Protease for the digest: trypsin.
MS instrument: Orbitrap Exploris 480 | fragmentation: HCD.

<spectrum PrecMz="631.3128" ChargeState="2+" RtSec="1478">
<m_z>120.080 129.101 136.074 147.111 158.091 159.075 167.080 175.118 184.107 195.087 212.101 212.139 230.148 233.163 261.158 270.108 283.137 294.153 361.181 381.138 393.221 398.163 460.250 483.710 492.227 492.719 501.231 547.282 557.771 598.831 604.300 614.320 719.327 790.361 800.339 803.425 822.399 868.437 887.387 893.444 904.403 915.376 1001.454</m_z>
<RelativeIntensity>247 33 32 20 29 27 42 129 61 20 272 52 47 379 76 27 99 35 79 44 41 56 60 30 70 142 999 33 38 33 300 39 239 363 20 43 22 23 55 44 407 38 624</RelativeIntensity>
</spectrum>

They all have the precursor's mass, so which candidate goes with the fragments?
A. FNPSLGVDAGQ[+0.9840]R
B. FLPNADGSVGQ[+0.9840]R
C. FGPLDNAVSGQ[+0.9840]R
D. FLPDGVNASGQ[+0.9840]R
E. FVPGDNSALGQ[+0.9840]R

Candidate B. Matching the b and y ions to the spectrum gives 3 for A, 12 for B, 4 for C, 7 for D and 3 for E.

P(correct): 98%
Explained peaks: 120.08: imm. F, 158.09: y1-NH3, 175.12: y1, 184.11: internal PN-CO, 212.10: internal PN, 233.16: a2, 261.16: b2, 283.14: internal PNA, 361.18: y3, 398.16: internal PNAD, 460.25: y4, 492.23: y10-H2O^2+, 492.72: y10-NH3^2+, 501.23: y10^2+, 547.28: y5, 557.77: y11^2+, 604.30: y6, 719.33: y7, 790.36: y8, 887.39: y9-NH3, 904.40: y9, 1001.45: y10